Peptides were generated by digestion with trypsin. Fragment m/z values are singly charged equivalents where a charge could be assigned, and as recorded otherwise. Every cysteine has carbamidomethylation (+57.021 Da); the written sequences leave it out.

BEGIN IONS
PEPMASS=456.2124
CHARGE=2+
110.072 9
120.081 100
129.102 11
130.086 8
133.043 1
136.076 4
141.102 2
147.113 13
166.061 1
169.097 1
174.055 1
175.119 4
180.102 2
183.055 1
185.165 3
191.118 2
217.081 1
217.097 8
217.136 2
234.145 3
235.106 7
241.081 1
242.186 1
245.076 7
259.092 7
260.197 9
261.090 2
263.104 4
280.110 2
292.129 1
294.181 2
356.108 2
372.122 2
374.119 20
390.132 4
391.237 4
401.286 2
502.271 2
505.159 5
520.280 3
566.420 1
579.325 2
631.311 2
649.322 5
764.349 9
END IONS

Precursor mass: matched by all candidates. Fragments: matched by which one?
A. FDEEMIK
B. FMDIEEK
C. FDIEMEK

A, sequence FDEEMIK.

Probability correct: 0.99
Peak annotations: {"imm(F)": 120.081, "y(1)-H2O": 129.102, "y(1)-NH3": 130.086, "y(1)": 147.113, "DE-CO internal": 217.081, "a(2)": 235.106, "EE-H2O internal": 241.081, "y(2)-H2O": 242.186, "DE internal": 245.076, "EE internal": 259.092, "y(2)": 260.197, "EM internal": 261.090, "b(2)": 263.104, "DEE-H2O internal": 356.108, "EEM-H2O internal": 372.122, "DEE internal": 374.119, "EEM internal": 390.132, "y(3)": 391.237, "y(4)-H2O": 502.271, "DEEM internal": 505.159, "y(4)": 520.280, "y(5)-H2O": 631.311, "y(5)": 649.322, "y(6)": 764.349}